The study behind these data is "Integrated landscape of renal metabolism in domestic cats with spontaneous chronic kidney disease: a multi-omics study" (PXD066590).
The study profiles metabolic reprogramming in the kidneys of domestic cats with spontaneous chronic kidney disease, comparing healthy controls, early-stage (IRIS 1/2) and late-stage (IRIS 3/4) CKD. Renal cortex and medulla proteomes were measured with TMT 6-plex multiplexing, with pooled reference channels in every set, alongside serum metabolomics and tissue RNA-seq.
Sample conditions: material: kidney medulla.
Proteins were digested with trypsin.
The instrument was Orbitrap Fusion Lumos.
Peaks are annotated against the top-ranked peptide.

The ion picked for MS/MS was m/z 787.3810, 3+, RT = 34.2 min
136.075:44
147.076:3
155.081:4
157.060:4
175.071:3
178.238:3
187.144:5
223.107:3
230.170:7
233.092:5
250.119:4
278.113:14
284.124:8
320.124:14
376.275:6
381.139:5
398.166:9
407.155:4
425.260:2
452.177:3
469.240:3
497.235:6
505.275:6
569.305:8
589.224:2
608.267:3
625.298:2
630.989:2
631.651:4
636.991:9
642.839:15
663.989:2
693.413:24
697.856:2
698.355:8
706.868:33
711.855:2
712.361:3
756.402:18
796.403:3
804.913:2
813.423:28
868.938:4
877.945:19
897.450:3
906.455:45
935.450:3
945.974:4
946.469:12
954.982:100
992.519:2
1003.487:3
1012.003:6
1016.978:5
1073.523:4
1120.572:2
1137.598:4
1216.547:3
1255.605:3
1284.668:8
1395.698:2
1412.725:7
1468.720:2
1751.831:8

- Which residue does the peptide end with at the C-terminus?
  Residue: lysine (K).

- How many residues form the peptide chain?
  Number of residues: 18.

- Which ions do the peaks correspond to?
  376.275: y1
693.413: y4
425.260: y5++
505.275: y6++
1137.598: y7
569.305: y7++
1284.668: y8
642.839: y8++
1412.725: y9
706.868: y9++
756.402: y10++
813.423: y11++
877.945: y12++
906.455: y13++
954.982: y14++
1012.003: y15++
175.071: b2
452.177: b4
992.519: y6-NH3
1120.572: y7-NH3
1395.698: y9-NH3
698.355: y9-NH3++
804.913: y11-NH3++
868.938: y12-H2O++
897.450: y13-H2O++
945.974: y14-H2O++
946.469: y14-NH3++
1003.487: y15-NH3++
157.060: b2-H2O
320.124: b3-H2O
589.224: b6-NH3
147.076: a2
155.081: internal PG
250.119: internal YN-CO
278.113: internal YN
284.124: internal PGE
398.166: internal NPGE
497.235: internal PGENV
136.075: immonium Y
230.170: intact tag

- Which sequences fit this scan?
  SSYNPGENVQFQC[+57.0215]RPGYK[+229.1629], 99%

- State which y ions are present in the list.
  y1, y4, y5, y6, y7, y8, y9, y10, y11, y12, y13, y14 and y15.